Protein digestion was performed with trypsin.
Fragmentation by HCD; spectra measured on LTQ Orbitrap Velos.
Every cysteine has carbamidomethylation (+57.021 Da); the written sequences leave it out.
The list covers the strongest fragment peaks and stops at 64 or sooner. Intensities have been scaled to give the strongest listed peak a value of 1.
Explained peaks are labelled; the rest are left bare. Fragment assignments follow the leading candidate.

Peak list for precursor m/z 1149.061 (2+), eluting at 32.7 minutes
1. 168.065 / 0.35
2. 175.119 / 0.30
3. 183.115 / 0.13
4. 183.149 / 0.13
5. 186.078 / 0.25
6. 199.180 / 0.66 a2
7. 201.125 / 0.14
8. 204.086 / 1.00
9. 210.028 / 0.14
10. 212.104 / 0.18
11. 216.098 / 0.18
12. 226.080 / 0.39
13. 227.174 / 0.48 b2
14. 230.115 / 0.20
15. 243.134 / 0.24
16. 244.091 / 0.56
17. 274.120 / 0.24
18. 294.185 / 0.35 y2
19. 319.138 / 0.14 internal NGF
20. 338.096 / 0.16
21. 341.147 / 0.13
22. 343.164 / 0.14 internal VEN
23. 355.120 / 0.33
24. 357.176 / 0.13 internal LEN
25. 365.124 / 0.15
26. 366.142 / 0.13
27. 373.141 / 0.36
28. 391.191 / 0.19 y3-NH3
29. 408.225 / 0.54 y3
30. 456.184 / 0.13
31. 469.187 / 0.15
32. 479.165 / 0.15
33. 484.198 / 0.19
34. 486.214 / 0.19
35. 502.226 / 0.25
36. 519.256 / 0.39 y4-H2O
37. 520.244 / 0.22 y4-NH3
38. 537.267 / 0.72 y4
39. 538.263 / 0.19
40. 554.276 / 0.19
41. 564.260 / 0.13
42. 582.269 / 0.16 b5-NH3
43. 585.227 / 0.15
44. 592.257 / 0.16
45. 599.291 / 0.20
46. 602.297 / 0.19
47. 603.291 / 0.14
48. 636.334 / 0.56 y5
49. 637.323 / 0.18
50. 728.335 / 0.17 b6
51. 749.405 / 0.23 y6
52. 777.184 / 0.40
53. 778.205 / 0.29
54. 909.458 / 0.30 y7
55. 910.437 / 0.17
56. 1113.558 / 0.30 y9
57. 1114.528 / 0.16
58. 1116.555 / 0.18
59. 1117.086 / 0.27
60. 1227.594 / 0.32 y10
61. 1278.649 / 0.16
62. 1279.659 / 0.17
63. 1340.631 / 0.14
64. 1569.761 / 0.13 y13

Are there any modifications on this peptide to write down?
No modifications to list.

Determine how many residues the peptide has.
Number of residues: 19.

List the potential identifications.
LLENEETQINGFCIVENFK 99%

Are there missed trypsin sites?
No missed cleavages.